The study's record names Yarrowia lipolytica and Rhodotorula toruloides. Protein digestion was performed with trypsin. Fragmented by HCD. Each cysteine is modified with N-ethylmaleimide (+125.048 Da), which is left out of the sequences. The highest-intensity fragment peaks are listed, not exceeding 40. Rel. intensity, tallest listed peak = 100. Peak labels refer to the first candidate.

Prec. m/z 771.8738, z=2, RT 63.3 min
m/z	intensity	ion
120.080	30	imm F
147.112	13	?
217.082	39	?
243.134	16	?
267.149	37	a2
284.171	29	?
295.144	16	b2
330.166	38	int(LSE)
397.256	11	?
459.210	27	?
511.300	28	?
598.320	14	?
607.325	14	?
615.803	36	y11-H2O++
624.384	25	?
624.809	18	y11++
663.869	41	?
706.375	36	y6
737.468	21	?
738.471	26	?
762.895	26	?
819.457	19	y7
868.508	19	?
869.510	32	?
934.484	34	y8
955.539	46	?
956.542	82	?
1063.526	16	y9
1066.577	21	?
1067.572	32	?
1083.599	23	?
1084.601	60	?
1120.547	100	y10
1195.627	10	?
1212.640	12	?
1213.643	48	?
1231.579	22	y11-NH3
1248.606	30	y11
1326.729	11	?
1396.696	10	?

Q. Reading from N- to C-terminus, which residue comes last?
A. Arginine (R).

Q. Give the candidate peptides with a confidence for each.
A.
1. FFQGEDLSETLTR: confident, 99%

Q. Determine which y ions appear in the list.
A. y6, y7, y8, y9, y10 and y11.

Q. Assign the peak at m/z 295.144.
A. The peak at m/z 295.144 is the ion b2, which here means the first 2 residues (FF), charge 1+.

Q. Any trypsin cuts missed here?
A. No site was missed.